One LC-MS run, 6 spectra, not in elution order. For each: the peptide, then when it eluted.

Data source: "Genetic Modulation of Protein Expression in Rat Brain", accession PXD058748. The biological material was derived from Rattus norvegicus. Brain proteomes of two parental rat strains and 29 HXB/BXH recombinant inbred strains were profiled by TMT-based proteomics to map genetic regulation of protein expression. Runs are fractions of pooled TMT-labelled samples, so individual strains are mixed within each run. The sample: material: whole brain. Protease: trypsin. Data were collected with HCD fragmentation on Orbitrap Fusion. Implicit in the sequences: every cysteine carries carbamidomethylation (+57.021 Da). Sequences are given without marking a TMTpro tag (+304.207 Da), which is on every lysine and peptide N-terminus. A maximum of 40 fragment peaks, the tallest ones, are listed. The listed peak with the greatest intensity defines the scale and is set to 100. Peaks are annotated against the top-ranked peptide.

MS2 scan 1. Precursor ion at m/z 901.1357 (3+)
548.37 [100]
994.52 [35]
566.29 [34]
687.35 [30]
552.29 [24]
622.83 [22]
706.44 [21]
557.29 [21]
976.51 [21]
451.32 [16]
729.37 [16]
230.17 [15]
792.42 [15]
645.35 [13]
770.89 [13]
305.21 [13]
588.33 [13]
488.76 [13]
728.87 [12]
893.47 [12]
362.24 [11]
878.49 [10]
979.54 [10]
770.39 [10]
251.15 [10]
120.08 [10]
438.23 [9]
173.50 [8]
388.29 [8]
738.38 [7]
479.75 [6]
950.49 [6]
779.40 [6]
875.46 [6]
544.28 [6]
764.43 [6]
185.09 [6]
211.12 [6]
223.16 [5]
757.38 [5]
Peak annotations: 120.08: immonium F, 223.16: internal HL-CO, 251.15: internal HL, 305.21: whole tag, 362.24: b1, 451.32: y1, 548.37: y2, 557.29: b8-H2O 2+, 566.29: b8 2+, 588.33: b3, 622.83: b9 2+, 645.35: b4, 687.35: b10 2+, 706.44: y4, 728.87: b11-H2O 2+, 729.37: y11 2+, 764.43: a5, 779.40: b12-H2O 2+, 792.42: b5, 875.46: b6-H2O, 878.49: y6, 893.47: b6, 976.51: b7-H2O, 979.54: y7, 994.52: b7
Best match: GPEGFTTHLETTFTGDGTPK [99%]
RT (min): 75.3

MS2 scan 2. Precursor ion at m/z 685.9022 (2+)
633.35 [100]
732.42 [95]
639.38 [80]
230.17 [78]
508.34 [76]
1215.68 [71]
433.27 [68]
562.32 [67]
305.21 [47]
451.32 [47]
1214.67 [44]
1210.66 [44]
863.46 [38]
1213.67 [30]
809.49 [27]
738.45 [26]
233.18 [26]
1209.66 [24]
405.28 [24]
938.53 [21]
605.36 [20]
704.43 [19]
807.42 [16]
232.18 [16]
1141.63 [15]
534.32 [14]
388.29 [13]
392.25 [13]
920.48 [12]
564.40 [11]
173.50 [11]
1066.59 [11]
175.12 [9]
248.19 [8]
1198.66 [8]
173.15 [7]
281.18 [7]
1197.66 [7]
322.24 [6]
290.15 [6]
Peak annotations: 305.21: whole tag, 405.28: a1, 433.27: b1, 451.32: y1, 508.34: y2, 534.32: a2, 562.32: b2, 605.36: a3, 633.35: b3, 639.38: y3, 704.43: a4, 732.42: b4, 738.45: y4, 809.49: y5, 863.46: b5, 920.48: b6, 938.53: y6
Best match: QEAVMGK [99%]
RT (min): 28.4

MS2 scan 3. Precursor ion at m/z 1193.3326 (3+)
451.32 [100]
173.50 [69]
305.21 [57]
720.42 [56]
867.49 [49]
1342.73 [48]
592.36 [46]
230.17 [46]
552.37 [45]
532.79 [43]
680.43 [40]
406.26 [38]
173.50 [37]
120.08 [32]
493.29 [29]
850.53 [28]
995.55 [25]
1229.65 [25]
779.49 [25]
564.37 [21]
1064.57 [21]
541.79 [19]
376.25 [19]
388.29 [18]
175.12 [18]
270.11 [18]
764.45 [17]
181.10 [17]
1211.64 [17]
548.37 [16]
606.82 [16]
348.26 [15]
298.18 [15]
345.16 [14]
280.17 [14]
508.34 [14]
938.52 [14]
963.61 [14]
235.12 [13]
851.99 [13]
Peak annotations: 120.08: immonium F, 235.12: internal HP, 270.11: internal PGD, 280.17: internal PTV-H2O, 298.18: internal PTV, 305.21: whole tag, 406.26: b1, 451.32: y1, 493.29: b2, 552.37: y2, 564.37: a3, 592.36: b3, 680.43: y3, 720.42: b4, 779.49: y4, 850.53: y5, 851.99: y13 2+, 867.49: b5, 938.52: b14 2+, 963.61: y6, 995.55: b6, 1064.57: b7-H2O, 1211.64: b8-H2O, 1229.65: b8, 1342.73: b9
Best match: TSVQFQSFLPTVVHPGDLQTQLAVQTK [99%]
RT (min): 94.0

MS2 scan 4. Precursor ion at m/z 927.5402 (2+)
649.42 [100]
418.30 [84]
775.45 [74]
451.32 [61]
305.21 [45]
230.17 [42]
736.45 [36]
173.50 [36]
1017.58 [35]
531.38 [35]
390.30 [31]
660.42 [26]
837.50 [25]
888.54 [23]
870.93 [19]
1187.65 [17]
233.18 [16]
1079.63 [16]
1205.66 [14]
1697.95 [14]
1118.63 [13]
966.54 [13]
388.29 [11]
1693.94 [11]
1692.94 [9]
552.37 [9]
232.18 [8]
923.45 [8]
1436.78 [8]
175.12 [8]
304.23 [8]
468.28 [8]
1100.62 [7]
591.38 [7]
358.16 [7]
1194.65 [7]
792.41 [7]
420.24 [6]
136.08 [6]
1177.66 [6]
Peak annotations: 305.21: whole tag, 358.16: internal LED, 390.30: a1, 418.30: b1, 451.32: y1, 531.38: b2, 552.37: y2, 649.42: y3, 660.42: b3, 736.45: y4, 775.45: b4, 837.50: y5, 888.54: b5, 966.54: y6, 1017.58: b6, 1079.63: y7, 1100.62: b7-H2O, 1118.63: b7, 1177.66: a8, 1187.65: b8-H2O, 1194.65: y8, 1205.66: b8, 1436.78: y10
Best match: LLEDLETSPTK [99%]
RT (min): 84.3

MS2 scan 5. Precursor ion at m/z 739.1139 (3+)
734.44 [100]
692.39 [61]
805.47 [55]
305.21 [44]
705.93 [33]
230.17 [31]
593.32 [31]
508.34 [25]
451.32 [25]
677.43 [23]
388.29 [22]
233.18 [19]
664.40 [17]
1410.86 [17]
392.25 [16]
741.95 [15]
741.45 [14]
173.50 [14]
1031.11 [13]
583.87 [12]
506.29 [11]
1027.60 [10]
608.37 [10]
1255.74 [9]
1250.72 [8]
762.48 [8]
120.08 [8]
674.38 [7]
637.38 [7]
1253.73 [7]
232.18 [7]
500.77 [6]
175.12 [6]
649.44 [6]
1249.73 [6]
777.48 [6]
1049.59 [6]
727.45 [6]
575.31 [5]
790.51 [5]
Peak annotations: 120.08: immonium F, 305.21: whole tag, 392.25: b1, 451.32: y1, 506.29: b2, 508.34: y2, 575.31: b3-H2O, 583.87: y5 2+, 593.32: b3, 637.38: y3, 664.40: a4, 674.38: b4-H2O, 677.43: internal PFK, 692.39: b4, 705.93: y7 2+, 734.44: y4, 741.45: b8 2+, 741.95: b8 2+ M+1, 762.48: y8 2+, 777.48: a5, 790.51: internal LPFK, 805.47: b5, 1049.59: b7, 1410.86: y7
Best match: SNSVLPFKPEGK [99%]
RT (min): 64.0

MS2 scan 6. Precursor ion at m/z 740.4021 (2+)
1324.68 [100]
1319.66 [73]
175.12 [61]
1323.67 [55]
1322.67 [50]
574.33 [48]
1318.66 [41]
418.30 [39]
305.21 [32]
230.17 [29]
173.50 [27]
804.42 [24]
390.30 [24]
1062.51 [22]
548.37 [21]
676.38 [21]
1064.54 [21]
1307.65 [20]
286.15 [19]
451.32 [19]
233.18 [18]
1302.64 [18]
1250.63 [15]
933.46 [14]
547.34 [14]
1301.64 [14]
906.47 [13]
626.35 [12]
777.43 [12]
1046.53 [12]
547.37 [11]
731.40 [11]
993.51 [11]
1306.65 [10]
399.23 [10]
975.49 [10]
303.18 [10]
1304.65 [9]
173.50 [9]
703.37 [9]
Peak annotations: 175.12: y1, 286.15: y2-NH3, 303.18: y2, 305.21: whole tag, 390.30: a1, 399.23: y3-NH3, 418.30: b1, 547.34: b2, 574.33: y5, 676.38: b3, 703.37: y6, 731.40: p-H2O 2+, 777.43: b4, 804.42: y7, 906.47: b5, 933.46: y8, 975.49: b6-H2O, 993.51: b6, 1046.53: b7-H2O, 1062.51: y9, 1064.54: b7
Best match: IEETESALQR [99%]
RT (min): 38.2